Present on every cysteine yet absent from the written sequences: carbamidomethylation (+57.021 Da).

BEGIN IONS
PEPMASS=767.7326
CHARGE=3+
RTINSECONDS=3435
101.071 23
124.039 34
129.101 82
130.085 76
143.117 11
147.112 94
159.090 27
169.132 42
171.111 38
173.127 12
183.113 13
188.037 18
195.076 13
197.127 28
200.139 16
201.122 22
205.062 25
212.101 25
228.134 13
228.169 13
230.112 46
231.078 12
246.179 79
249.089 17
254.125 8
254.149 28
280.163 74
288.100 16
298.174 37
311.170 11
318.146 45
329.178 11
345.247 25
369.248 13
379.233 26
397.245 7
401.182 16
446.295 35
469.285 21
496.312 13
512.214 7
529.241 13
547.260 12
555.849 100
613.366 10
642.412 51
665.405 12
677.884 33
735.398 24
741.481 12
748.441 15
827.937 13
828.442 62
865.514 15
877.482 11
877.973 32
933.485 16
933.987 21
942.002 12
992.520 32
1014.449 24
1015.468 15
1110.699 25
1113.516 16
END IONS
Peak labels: 555.85 -> y10^2 | 147.11 -> y1 | 129.10 -> y1-18 | 246.18 -> y2 | 130.09 -> y1-17 | 280.16 -> internal PVT-18 | 828.44 -> y14^2 | 642.41 -> y6 | 230.11 -> internal TQ | 318.15 -> b3 | 169.13 -> internal VP-28 | 171.11 -> b2 | 298.17 -> internal PVT | 446.30 -> y4 | 677.88 -> y12^2 | 992.52 -> y17^2 | 877.97 -> y15^2 | 254.15 -> b3-64 | 197.13 -> internal VP | 159.09 -> imm W | 345.25 -> y3 | 205.06 -> internal GM(+15.99) | 1110.70 -> y10 | 212.10 -> internal TQ-18 | 735.40 -> y13^2 | 101.07 -> imm Q | 201.12 -> internal VT | 469.29 -> internal NRVV | 933.99 -> y16-17^2+i | 249.09 -> internal M(+15.99)T | 933.49 -> y16-17^2 | 401.18 -> b4-18 | 200.14 -> internal QV-28 | 228.13 -> internal QV | 228.17 -> y2-18 | 529.24 -> b5-18 | 496.31 -> internal PVTVV | 183.11 -> internal VT-18 | 173.13 -> y3^2 | 741.48 -> y7 | 942.00 -> y16^2 | 231.08 -> internal M(+15.99)T-18 | 311.17 -> internal TQV-18 | 329.18 -> internal TQV | 143.12 -> a2 | 613.37 -> y11^2 | 397.25 -> internal VPVT
Interpretation: LGM(+15.99)TQVWDEN(+0.98)NRVVPVTVVK
ID confidence: 0.98
Modifications: oxidation on M3 and deamidation on N10 | Formula: C101H165N27O32S | Mass error: -3.3 ppm | Share of listed intensity explained: 85% | Backbone bonds with an ion: 15 of 19 | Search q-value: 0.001 | Protein match: Large ribosomal subunit protein uL3 (rplC, Q9L0E0) | Position in protein: 13-32 | Measured neutral mass: 2300.176 Da

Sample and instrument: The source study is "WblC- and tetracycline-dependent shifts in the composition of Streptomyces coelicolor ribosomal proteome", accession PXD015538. The specimen is from Streptomyces coelicolor A3(2). Sample conditions: strain: A3(2); material: 70S ribosome fraction; genotype: wild type; treatment: untreated. The peptides come from proteins digested with trypsin. Acquisition details: instrument Q Exactive, fragmentation HCD.